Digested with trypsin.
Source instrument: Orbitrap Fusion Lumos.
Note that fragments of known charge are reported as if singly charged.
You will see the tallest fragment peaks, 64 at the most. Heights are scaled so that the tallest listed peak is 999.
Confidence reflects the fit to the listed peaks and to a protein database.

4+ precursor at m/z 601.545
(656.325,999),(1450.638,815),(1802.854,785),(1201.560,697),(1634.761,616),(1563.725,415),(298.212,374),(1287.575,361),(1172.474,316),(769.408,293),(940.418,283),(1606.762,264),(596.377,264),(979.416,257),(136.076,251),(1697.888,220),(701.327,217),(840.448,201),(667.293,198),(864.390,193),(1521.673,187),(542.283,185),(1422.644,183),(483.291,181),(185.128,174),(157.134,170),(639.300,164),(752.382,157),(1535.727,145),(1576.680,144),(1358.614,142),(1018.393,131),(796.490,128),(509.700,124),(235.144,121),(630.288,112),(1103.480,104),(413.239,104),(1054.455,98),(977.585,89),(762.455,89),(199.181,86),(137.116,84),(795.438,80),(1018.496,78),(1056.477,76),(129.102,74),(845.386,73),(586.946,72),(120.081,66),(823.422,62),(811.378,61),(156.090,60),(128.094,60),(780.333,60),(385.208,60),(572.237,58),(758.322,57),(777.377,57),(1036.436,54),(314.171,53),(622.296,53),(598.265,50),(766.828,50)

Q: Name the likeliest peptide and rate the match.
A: GYR(+10)QDAYDGK(+8)DYIALNEDLR(+10)
Conf.: 0.99

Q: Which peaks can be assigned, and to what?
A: 656.33 is y5; 1450.64 is b12; 1634.76 is b14; 1563.73 is b13; 298.21 is y2; 1287.58 is b11; 769.41 is y6; 1606.76 is a14; 979.42 is b8; 136.08 is Imm-Y; 701.33 is b6; 840.45 is y7; 864.39 is b7; 542.28 is y4; 1422.64 is a12; 185.13 is y1; 639.30 is y5-NH3; 752.38 is y6-NH3; 1535.73 is a13; 630.29 is b5; 413.24 is y3; 823.42 is y7-NH3; 385.21 is y6^2+; 1036.44 is b9

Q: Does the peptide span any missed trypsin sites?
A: No site was missed.